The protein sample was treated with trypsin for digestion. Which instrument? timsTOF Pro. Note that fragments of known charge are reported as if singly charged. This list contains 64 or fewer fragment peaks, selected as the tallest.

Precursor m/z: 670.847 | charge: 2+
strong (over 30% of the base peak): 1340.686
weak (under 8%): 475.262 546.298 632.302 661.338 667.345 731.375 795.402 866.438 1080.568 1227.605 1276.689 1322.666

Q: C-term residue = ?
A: K, that is, lysine.

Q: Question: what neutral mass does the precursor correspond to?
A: 1339.679 Da, where the mass equals 2 times (m/z − 1.00728).

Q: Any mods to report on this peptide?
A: Yes. Mods: oxidation on M2 and hydroxyisobutyrylation on K3.

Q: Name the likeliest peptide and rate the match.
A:
1. IM[+15.9949]K[+86.0368]AQAYQTGK [90%]

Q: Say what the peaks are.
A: 475.262: b3; 546.298: b4; 667.345: y6; 795.402: y7; 866.438: y8; 1080.568: y9; 1227.605: y10; 1340.686: parent

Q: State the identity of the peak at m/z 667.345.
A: The annotation at m/z 667.345 is y6, which stands for the last 6 residues (AYQTGK), charge 1+.

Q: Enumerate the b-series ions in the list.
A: b3 and b4.

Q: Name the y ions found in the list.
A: y6, y7, y8, y9 and y10.

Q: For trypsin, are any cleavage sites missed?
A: No missed sites.